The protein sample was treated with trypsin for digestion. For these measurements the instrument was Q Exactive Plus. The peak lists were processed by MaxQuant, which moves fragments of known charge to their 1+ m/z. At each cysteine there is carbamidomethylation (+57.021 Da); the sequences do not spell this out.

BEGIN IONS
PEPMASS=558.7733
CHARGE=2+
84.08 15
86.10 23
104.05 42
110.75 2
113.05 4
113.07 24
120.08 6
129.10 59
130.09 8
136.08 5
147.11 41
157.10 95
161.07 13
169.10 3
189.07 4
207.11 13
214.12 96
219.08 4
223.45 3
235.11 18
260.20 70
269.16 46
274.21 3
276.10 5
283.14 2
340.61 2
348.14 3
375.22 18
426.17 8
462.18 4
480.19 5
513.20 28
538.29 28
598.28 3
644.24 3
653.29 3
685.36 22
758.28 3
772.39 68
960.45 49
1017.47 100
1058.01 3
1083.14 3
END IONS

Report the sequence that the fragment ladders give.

Precursor: m/z 558.7733; charge: 2+; neutral mass: 1115.532 Da.

For the y series, read from the C-terminus and start from water plus a proton (19.018):
y1 147.11: +128.09 = K
y2 260.20: +113.09 = L/I
y3 375.22: +115.02 = D
y4 538.29: +163.07 = Y
y5 685.36: +147.07 = F
y6 772.39: +87.03 = S
y8 960.45: +188.06 = perhaps G + M, or S + T (order unknown)
y9 1017.47: +57.02 = G
Remainder from the last y ion to MH+: 99.07 = V

b fragments, read from the N-terminus, starting with one proton (1.007):
b(n) 157.10: +156.09 = perhaps R, or G + V (order unknown)
b(n) 214.12: +57.02 = G

The complement of y 772.39 lies 131.04 from b 214.12: M

VGGMSFYDIK is the matched peptide, and its calculated mass is 1115.532 Da. The mass differences alone cannot distinguish L from I.

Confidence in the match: very high, 99%
Identified fragments: 147.11 y1, 260.20 y2, 375.22 y3, 538.29 y4, 685.36 y5, 772.39 y6, 960.45 y8, 1017.47 y9, 157.10 b2, 214.12 b3, 130.09 y1-NH3, 129.10 a2, 161.07 int GM-CO, 189.07 int GM, 207.11 int SF-CO, 219.08 int MS, 235.11 int SF, 276.10 int GMS, 426.17 int FYD, 513.20 int SFYD, 84.08 K-NH3 immonium, 86.10 L/I immonium, 104.05 M immonium, 120.08 F immonium, 136.08 Y immonium